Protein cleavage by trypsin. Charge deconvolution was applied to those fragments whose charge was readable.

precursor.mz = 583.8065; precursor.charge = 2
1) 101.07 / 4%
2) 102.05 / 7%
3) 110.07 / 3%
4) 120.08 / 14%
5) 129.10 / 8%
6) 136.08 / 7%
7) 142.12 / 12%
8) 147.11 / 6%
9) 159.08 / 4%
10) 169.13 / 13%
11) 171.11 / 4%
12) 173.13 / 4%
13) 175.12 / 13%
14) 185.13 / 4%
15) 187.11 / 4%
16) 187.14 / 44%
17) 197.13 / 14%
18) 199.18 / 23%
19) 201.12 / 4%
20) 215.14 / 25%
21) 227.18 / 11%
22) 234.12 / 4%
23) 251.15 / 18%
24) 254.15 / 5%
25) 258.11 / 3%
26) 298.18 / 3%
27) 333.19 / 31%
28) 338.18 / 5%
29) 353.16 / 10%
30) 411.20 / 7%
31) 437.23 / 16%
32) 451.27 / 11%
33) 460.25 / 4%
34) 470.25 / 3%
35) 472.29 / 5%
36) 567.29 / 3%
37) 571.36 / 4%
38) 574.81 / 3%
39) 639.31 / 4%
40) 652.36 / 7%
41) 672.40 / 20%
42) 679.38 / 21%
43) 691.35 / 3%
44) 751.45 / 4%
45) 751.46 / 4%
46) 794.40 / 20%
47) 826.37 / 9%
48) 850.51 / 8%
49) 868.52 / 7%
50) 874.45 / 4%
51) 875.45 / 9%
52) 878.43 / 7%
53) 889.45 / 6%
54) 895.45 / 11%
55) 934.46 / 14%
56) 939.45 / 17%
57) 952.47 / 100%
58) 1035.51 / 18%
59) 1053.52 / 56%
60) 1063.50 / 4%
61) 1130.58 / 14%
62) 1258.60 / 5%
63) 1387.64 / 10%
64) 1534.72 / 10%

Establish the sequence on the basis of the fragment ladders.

The 2+ precursor ion, m/z 583.8065, has neutral mass 1165.598 Da.

We read the y series from the C-terminus, starting from water plus a proton (19.018):
y1 175.12: +156.10 = R
y2 338.18: +163.06 = Y
y3 451.27: +113.09 = L/I
y5 679.38: +228.11 = a gap consistent with D + L/I, or E + V, or M + P
y6 794.40: +115.02 = D
y7 895.45: +101.05 = T
y8 952.47: +57.02 = G
y9 1053.52: +101.05 = T
Final y -> MH+: 113.09 = L/I

Putting the steps together: LTGTD<228.11>LYR. This is not a full sequence. L = Leu or Ile.

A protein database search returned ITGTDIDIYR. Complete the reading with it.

228.11: ID, 228.111 by calculation
Its calculated mass is 1165.598 Da, and the precursor gives 1165.598.

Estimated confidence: 0.99
Explained peaks: imm Y 136.08 | int(TG) 159.08 | y1 175.12 | a2 187.14 | b2-H2O 197.13 | b2 215.14 | b3-H2O 254.15 | y2 338.18 | y3 451.27 | y5 679.38 | y6 794.40 | y7-NH3 878.43 | y7 895.45 | y8-H2O 934.46 | y8 952.47 | y9-H2O 1035.51 | y9 1053.52